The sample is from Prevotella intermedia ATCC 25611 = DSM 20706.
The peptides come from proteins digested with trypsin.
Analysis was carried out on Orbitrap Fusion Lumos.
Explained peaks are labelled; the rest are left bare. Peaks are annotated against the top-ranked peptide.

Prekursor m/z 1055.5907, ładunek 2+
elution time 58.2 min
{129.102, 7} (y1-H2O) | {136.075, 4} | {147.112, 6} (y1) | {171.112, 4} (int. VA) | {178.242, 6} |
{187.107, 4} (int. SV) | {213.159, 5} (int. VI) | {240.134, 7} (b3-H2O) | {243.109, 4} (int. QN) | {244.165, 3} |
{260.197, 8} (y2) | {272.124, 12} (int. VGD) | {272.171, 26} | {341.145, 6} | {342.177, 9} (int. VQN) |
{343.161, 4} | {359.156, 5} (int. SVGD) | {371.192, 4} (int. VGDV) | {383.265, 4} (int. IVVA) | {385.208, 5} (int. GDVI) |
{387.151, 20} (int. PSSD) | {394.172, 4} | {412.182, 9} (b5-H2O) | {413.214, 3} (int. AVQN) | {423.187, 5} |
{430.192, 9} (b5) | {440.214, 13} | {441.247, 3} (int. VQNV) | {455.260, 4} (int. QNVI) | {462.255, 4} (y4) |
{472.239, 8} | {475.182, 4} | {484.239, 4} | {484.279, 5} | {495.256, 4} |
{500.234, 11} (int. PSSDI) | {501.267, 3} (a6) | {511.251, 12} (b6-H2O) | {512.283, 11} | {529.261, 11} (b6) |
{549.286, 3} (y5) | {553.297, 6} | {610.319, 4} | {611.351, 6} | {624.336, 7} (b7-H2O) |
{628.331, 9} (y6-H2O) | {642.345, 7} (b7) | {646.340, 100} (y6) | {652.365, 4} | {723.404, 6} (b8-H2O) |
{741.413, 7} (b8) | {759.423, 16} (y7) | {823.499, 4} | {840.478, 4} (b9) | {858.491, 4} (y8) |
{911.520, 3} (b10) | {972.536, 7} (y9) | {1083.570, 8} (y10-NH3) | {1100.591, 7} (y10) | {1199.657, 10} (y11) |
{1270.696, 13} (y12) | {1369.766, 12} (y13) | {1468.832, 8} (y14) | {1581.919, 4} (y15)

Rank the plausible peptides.
ASVGDVIVVAVQNVIPSSDIK - very strong